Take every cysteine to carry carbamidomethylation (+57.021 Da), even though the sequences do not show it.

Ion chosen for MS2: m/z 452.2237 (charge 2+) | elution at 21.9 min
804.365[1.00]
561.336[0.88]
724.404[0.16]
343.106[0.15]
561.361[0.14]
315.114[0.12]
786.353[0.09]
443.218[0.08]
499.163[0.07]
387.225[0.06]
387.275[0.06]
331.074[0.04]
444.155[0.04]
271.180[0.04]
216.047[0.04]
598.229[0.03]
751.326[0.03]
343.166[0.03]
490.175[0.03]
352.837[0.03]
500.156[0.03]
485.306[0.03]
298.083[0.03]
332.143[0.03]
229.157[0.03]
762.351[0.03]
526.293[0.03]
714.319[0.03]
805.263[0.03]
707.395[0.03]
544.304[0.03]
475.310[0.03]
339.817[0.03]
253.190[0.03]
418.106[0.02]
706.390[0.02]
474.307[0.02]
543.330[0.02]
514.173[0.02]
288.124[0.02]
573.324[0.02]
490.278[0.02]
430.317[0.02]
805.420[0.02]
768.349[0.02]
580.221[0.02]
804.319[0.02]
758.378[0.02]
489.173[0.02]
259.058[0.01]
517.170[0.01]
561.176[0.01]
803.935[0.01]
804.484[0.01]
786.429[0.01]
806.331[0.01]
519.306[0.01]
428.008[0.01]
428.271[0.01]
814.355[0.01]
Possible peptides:
1) VY[+79.9663]SSVLR, probability 99%
Mods: phosphorylation on Y2
Molecular formula: C37H63N10O14P
Calculated monoisotopic mass: 902.4263 Da
Error: +7.3 ppm
Matched intensity: 67%
Backbone bonds with an ion: 4 of 6
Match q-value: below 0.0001
Precursor neutral mass: 902.433 Da
Order taken from the database: V5-R7
Assignments: 271.180 is y2-NH3, 315.114 is a2, 343.106 is b2, 387.225 is internal SSVL, 387.275 is y3, 443.218 is prec-H2O²⁺, 474.307 is y4, 489.173 is a4, 499.163 is b4-H2O, 517.170 is b4, 543.330 is y5-H2O, 561.336 is y5, 598.229 is b5-H2O, 786.353 is y6-H2O, 804.365 is y6

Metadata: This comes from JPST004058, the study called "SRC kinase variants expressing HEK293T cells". Sample organism: Homo sapiens. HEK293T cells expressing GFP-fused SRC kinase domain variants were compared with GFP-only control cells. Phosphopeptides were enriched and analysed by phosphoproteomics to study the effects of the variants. Recorded for this sample: strain: HEK293T; material: cell lysate; extract: TiO2 phosphopeptide enrichment. The protease used was trypsin.